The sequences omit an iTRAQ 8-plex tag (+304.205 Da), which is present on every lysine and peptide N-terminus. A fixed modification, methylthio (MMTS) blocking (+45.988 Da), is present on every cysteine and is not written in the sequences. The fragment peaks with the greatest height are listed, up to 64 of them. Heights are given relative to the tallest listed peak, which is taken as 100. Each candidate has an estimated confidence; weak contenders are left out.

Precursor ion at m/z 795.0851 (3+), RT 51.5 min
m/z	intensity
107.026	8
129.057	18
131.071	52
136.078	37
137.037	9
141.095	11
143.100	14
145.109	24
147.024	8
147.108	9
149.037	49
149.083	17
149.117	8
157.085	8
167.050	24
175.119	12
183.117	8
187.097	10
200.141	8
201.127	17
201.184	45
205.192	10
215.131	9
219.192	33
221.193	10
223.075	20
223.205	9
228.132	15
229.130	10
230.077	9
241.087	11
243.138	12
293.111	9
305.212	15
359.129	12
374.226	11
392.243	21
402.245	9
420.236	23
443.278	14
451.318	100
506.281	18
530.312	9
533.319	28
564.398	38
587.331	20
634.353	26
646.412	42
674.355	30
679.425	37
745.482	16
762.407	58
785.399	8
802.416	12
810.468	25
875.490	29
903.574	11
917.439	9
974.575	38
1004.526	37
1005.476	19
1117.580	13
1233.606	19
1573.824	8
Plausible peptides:
* DLLVTGAYEISDQSGGAGGLR	confident
Modifications: only the fixed ones; Theoretical neutral mass: 2382.2334 Da; Precursor mass error: +0.0 ppm; Matched intensity: 27%; Bonds covered: 13 of 20; Protein: Transmembrane emp24 domain-containing protein 10 (TMED10, P49755); Location: 51-71; Protein's organism: Homo sapiens; Observed mass: 2382.233 Da
Marked peaks: 136.08 Y immonium; 175.12 y1; 228.13 int GGL; 305.21 intact tag; 392.24 a1; 402.25 y4; 420.24 b1; 530.31 y6; 533.32 b2; 587.33 y7; 646.41 b3; 674.36 y8; 745.48 b4; 785.40 y9-NH3; 802.42 y9; 917.44 y10; 974.58 b7; 1117.58 y12

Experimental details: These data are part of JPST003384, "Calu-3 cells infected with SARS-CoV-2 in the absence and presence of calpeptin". Sample origin: Homo sapiens. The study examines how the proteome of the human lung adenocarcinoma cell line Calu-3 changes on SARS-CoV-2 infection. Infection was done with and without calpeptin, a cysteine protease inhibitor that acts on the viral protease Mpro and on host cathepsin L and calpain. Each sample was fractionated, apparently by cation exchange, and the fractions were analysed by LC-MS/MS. Sample conditions: strain: Calu-3; material: cells. Cleaved with trypsin. The spectra were recorded on TripleTOF 5600.